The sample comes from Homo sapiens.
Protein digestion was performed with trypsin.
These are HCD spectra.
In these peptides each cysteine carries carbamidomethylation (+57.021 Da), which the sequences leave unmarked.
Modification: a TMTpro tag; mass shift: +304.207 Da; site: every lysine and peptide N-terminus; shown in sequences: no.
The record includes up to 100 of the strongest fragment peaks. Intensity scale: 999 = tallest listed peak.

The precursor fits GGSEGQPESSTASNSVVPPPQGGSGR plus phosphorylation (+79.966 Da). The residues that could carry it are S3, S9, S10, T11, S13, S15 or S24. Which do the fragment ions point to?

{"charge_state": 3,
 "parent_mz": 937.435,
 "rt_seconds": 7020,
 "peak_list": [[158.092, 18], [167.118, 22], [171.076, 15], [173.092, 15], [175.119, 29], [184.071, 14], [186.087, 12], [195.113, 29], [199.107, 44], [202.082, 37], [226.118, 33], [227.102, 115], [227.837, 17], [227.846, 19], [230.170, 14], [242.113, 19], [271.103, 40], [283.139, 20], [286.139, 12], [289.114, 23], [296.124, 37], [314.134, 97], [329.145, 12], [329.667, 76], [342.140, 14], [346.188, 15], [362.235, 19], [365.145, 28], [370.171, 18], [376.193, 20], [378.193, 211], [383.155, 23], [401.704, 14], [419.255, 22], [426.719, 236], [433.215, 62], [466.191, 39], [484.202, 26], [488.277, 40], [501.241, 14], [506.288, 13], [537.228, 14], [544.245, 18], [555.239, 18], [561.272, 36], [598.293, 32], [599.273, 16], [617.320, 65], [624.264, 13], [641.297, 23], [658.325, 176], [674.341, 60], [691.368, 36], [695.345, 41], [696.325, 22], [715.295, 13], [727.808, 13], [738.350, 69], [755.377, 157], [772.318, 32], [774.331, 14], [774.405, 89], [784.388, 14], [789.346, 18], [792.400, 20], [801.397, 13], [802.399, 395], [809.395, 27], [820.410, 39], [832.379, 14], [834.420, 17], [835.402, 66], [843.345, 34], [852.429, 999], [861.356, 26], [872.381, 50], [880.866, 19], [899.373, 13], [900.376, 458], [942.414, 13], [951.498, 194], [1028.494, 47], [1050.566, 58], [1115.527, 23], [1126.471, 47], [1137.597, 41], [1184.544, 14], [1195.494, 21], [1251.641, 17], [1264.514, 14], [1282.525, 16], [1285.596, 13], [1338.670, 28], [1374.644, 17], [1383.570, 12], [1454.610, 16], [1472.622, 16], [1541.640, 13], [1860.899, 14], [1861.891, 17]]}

S3 carries the modification: GGS(ph)EGQPESSTASNSVVPPPQGGSGR. Putting the modification on S3 matches b5 at 772.318, b6 at 900.376 and b8 at 1126.471; putting it on S9 does not. Looking at b5 at 772.318, b6 at 900.376 and b8 at 1126.471, the match is with S3, not with S10. b5 at 772.318, b6 at 900.376 and b8 at 1126.471: consistent with S3, not with T11.

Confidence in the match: 99%
What each peak is: 158.092 [y1-17]; 167.118 [internal PP-28]; 173.092 [internal TA]; 175.119 [y1]; 184.071 [internal SN-18]; 186.087 [internal GQ]; 195.113 [internal PP]; 199.107 [internal PE-28]; 202.082 [internal SN]; 226.118 [internal QP]; 227.102 [internal PE]; 271.103 [internal SNS-18]; 283.139 [internal GQP]; 289.114 [internal SNS]; 296.124 [internal PES-18]; 314.134 [internal PES]; 329.667 [y7^2+]; 362.235 [b1]; 376.193 [y4]; 378.193 [y8^2+]; 419.255 [b2]; 426.719 [y9^2+]; 433.215 [y5]; 488.277 [b3-98]; 544.245 [y6-17]; 561.272 [y6]; 617.320 [b4-98]; 641.297 [y7-17]; 658.325 [y7]; 674.341 [b5-98]; 715.295 [b4]; 738.350 [y8-17]; 755.377 [y8]; 772.318 [b5]; 802.399 [b6-98]; 834.420 [y9-18]; 835.402 [y9-17]; 852.429 [y9]; 872.381 [a6]; 900.376 [b6]; 951.498 [y10]; 1028.494 [b8-98]; 1050.566 [y11]; 1115.527 [b9-98]; 1126.471 [b8]; 1137.597 [y12]; 1195.494 [b9-18]; 1251.641 [y13]; 1282.525 [b10-18]; 1338.670 [y14]; 1374.644 [b12-98]; 1383.570 [b11-18]; 1454.610 [b12-18]; 1472.622 [b12]; 1541.640 [b13-18]; 1860.899 [b17-98]; 1861.891 [b17-98 iso1]